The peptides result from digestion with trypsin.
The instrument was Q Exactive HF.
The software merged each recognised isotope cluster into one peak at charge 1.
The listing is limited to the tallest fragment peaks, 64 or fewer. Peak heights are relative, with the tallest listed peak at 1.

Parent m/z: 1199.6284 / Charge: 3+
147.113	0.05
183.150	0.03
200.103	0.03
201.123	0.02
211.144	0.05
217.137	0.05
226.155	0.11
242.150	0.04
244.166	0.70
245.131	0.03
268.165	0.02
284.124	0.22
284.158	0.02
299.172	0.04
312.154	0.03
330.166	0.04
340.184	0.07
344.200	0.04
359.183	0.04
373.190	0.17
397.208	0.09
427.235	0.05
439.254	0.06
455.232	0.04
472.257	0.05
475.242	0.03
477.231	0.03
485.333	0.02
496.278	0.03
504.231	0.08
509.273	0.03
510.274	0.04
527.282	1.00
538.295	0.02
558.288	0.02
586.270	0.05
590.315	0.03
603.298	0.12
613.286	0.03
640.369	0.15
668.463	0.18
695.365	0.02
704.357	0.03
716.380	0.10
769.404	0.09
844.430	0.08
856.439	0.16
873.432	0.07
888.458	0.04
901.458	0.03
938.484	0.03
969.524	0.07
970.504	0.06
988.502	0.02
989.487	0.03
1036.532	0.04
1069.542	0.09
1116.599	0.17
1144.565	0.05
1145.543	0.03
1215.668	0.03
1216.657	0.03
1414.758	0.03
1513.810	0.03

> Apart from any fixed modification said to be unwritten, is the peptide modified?
No, none to report.

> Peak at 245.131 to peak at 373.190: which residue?
Delta = 128.059; match: glutamine (Q) (residue mass 128.059).

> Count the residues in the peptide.
34 residues in total.

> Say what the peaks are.
147.11 [y1], 183.15 [PL-CO internal], 200.10 [AQ internal], 201.12 [TV internal], 211.14 [PL internal], 217.14 [a2], 226.16 [y2-H2O], 242.15 [LQ internal], 244.17 [y2], 245.13 [b2], 268.17 [GPL internal], 284.12 [PAD internal], 299.17 [LQG internal], 312.15 [LSE-H2O internal], 330.17 [LSE internal], 340.18 [PLE internal], 344.20 [MVL internal], 373.19 [b3], 397.21 [GPLE internal], 439.25 [PLEV internal], 472.26 [LQMV internal], 477.23 [FLSE internal], 504.23 [b4], 509.27 [y5-H2O], 527.28 [y5], 586.27 [b5-NH3], 603.30 [b5], 640.37 [y6], 716.38 [b6], 769.40 [y7], 844.43 [b7], 856.44 [y8], 901.46 [b8], 969.52 [y9], 988.50 [b9], 1069.54 [b10-H2O], 1116.60 [y10], 1144.57 [b11], 1215.67 [y11], 1414.76 [y13], 1513.81 [y14]

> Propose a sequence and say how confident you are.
{"MLQMVLQGSVGTTVNQGPLEVAQVFLSEIPADPK": "secure, 99%"}

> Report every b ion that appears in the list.
b2, b3, b4, b5, b6, b7, b8, b9 and b11.

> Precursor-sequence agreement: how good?
The calculated m/z comes out at 1199.6283, for an error of +0.1 ppm.

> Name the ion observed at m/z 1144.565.
The ion at m/z 1144.565 is b11, corresponding to the first 11 residues (MLQMVLQGSVG), charge 1+.